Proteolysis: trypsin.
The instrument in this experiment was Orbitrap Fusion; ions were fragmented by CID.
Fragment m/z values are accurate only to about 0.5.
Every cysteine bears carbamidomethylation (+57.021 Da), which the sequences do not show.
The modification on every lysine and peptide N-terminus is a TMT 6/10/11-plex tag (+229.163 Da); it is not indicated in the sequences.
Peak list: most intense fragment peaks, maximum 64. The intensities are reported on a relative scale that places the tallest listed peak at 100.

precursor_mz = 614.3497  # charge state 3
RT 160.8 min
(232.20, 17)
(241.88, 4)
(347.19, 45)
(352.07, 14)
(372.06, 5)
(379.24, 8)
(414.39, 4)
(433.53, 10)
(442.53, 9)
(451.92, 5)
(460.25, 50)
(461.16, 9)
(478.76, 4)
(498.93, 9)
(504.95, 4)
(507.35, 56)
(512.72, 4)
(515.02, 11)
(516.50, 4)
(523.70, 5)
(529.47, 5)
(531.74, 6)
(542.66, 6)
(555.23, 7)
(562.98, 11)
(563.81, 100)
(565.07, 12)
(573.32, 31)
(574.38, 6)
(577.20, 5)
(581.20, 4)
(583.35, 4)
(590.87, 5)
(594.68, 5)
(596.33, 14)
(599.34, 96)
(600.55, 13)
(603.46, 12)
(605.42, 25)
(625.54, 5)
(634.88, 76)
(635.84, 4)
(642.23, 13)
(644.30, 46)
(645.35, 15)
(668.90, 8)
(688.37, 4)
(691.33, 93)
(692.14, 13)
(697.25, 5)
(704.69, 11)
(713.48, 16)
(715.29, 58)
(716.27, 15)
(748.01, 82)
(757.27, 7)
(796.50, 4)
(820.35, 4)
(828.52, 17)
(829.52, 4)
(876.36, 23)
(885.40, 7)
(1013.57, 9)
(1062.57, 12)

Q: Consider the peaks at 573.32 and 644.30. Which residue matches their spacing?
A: The gap is 70.98, which matches alanine (A), residue mass 71.04.

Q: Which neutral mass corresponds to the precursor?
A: Evaluating 3 × (m/z − 1.00728) gives 1840.027 Da.

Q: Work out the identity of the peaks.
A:
y(2) +GR 232.20
y(3) +D 347.19
y(4) +L 460.25
y(5) +I 573.32
y(6) +A 644.30
y(7) +A 715.29
y(8) +L 828.52
y(9)^2 +Q 478.76
b(2) +LA 414.39
b(3) +D 529.47
b(4) +I 642.23
b(5) +D 757.27
b(5)^2 379.24
b(6) +Q 885.40
b(7) +Q 1013.57
b(7)^2 507.35
b(8)^2 +L 563.81
b(9)^2 +A 599.34
b(10)^2 +A 634.88
b(11)^2 +I 691.33
b(12)^2 +L 748.01
b(13)-H2O^2 796.50
y(4) 13C 461.16
y(5) 13C 574.38
y(6) 13C 645.35
y(7) 13C 716.27
y(8) 13C 829.52

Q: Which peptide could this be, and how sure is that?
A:
#1 LADIDQQLAAILDGR [99%]

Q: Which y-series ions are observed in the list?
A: y2, y3, y4, y5, y6, y7, y8 and y9.

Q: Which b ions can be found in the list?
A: b2, b3, b4, b5, b6, b7, b8, b9, b10, b11 and b12.

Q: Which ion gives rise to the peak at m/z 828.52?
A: The identity of the m/z 828.52 peak is y(8): the last 8 residues (LAAILDGR), charge 1+.

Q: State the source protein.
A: Uncharacterized protein (PAPYR_1854, A0ABQ8UT70), residues 491 to 505.